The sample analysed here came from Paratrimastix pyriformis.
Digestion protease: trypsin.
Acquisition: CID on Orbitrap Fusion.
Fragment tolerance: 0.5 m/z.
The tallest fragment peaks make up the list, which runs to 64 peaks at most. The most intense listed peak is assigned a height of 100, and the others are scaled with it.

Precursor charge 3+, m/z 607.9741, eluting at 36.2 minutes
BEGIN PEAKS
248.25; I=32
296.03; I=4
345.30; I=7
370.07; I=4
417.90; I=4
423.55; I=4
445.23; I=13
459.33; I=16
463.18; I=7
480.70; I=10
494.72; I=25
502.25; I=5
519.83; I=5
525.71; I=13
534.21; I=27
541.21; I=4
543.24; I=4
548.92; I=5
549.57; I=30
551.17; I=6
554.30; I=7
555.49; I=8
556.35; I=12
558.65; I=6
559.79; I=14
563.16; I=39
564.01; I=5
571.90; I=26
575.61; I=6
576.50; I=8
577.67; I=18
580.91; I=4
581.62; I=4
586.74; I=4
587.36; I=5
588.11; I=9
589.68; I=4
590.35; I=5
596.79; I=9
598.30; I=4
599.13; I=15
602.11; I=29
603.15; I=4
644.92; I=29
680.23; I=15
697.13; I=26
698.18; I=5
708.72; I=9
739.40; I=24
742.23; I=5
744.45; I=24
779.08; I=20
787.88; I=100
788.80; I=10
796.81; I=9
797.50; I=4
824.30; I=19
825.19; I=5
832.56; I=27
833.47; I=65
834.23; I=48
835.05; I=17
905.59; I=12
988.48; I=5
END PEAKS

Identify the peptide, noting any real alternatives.
TK(+229.16)DGNTAAHYAGAC(+57.02)R
Match confidence: 0.90

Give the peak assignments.
463.18 y4+, 534.21 y5+ +A, 697.13 y6+ +Y, 417.90 y7++ +H, 988.48 b8+, 494.72 b8++, 563.16 b9++ +H, 644.92 b10++ +Y, 708.72 b12++ +AG, 744.45 b13++ +A, 824.30 b14++ +C(+57.02), 556.35 b3-H2O+, 459.33 b2+ or b7++, 680.23 b11++ or y6-NH3+, 602.11 parent-H2O+++, 698.18 y6+ iso1

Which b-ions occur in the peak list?
b8, b9, b10, b12, b13 and b14.

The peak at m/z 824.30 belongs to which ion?
m/z 824.30 is labelled b14++, which refers to the first 14 residues (TKDGNTAAHYAGAC), charge 2+.

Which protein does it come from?
Nucleolar protein 10 (PAPYR_9278, A0ABQ8UDI8), residues 1157 to 1171; number of other genes with the same peptide: 1.

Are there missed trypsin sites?
1, located after K2.